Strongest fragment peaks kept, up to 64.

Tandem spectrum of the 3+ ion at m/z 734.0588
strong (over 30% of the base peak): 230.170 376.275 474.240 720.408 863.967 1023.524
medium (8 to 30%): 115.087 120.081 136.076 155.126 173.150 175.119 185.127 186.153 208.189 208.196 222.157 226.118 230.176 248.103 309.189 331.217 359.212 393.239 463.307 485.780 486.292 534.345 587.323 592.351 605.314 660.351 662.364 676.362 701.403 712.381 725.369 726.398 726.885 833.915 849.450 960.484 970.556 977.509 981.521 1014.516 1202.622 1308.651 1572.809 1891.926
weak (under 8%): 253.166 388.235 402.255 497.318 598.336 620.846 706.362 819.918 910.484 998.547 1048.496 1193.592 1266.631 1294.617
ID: (+229.16)-EDLRPSAPQQEGEASK(+229.16)
P(correct): 0.99
Chemical formula: C87[13C]8H156N24[15N]2O33 | Calculated monoisotopic mass: 2199.1537 Da | Intensity explained: 50% | Cleavages seen: 10 of 15 | Source protein: Gamma-synuclein (SNCG, O76070) | Position in protein: 98-113 | Stretches of unproven order: R4-A7, P8-Q9, G12-E13
Peak assignments: cleaved tag at 230.170, a1 at 331.217, b1 at 359.212, y1 at 376.275, y2 at 463.307, b2 at 474.240, y3 at 534.345, b3 at 587.323, b10++ at 676.362, y5 at 720.408, b4-NH3 at 726.398, b13++ at 833.915, y6 at 849.450, y14++ at 863.967, b6-NH3 at 910.484, y7-NH3 at 960.484, a7 at 970.556, y7 at 977.509, b7-NH3 at 981.521, b7 at 998.547, y9 at 1202.622

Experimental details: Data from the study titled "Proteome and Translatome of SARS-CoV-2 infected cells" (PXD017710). Sampled organism(s): Homo sapiens. Recorded for this sample: run type: fraction series; material: cells; fraction: 2. Proteins were proteolysed with trypsin. The peptide ions were fragmented by HCD; the mass spectrometer was Q Exactive HF.